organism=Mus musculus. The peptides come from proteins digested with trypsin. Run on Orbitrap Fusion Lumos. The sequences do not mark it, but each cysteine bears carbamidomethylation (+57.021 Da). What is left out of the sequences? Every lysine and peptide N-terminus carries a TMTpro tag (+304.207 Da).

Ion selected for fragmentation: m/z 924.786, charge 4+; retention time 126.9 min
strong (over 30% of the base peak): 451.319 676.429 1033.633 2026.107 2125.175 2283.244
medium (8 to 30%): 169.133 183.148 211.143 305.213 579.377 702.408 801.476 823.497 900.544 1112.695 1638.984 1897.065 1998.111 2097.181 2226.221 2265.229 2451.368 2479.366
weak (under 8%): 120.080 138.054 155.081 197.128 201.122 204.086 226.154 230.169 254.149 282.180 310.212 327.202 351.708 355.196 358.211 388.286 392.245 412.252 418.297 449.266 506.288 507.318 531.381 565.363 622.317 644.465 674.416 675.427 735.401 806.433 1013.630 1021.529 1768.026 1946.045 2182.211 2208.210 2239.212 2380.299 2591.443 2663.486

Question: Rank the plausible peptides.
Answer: SGGPVVVLVQLEREEEVTGPVIAPLFPQK - 99%

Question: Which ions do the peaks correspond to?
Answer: 120.080 = immonium F; 155.081 = internal GP; 169.133 = internal PV-CO; 183.148 = internal PL-CO; 197.128 = internal PV; 201.122 = internal VT; 211.143 = internal PL; 254.149 = internal GPV; 282.180 = internal IAP; 305.213 = cleaved tag; 310.212 = internal PVI; 355.196 = internal VTGP; 358.211 = internal PLF; 392.245 = b1; 412.252 = y4++; 449.266 = b2; 451.319 = y1; 506.288 = b3; 579.377 = y2; 674.416 = a5; 676.429 = y3; 702.408 = b5; 801.476 = b6; 823.497 = y4; 900.544 = b7; 1013.630 = b8; 1033.633 = y6; 1112.695 = b9; 1638.984 = b13; 1768.026 = b14; 1897.065 = b15; 1998.111 = a16; 2026.107 = b16; 2097.181 = a17; 2125.175 = b17; 2208.210 = b18-H2O; 2226.221 = b18; 2265.229 = b19-H2O; 2283.244 = b19; 2380.299 = b20; 2451.368 = a21; 2479.366 = b21; 2663.486 = b23

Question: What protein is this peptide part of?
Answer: U5 small nuclear ribonucleoprotein 200 kDa helicase (Snrnp200, Q6P4T2), residues 2031 to 2059.

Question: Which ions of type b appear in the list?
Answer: b1, b2, b3, b5, b6, b7, b8, b9, b13, b14, b15, b16, b17, b18, b19, b20, b21 and b23.

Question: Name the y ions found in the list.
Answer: y1, y2, y3, y4 and y6.